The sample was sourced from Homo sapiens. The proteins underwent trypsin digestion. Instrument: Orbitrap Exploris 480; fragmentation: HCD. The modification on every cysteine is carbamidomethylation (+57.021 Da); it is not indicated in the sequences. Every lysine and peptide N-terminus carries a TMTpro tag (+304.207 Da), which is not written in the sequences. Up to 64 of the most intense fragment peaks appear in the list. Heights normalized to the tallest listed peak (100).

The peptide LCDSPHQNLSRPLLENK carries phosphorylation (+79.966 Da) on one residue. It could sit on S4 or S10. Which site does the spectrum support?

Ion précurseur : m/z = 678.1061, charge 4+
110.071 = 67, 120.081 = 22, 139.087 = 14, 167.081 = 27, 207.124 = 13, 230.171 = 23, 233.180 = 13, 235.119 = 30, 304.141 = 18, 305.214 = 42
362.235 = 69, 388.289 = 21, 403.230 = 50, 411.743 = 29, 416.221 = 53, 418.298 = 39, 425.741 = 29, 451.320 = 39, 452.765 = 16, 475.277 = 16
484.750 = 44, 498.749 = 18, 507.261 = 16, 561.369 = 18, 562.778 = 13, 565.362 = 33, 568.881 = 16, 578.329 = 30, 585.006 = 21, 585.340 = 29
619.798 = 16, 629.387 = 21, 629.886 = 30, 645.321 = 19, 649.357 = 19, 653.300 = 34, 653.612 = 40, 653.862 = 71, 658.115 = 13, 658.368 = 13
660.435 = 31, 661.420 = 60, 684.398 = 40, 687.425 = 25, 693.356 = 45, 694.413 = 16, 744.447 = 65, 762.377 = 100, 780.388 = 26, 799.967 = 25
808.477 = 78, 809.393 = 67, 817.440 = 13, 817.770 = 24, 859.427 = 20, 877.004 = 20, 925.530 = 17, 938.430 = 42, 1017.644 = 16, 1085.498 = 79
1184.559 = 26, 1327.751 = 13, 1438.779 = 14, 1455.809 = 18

S4 is the modified position, so the peptide reads LCDS(+79.97)PHQNLSRPLLENK. y9++ at 687.425, y10++ at 744.447 and y11++ at 808.477: consistent with S4, not with S10.

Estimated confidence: very strong, 99%
Matched peaks:
immonium H 110.071
whole tag 305.214
b1+ 418.298
y1+ 451.320
b6-H3PO4++ 498.749
b7-H3PO4++ 562.778
y2+ 565.362
b2+ 578.329
y12+++ 585.006
y12+++ iso1 585.340
b8-H3PO4++ 619.798
prec-H3PO4++++ 653.612
prec-H3PO4++++ iso1 653.862
y9++ 687.425
b3+ 693.356
y10++ 744.447
b4-H3PO4+ 762.377
y11-NH3++ 799.967
y11++ 808.477
b5-H3PO4+ 859.427
y12++ 877.004
y13++ 925.530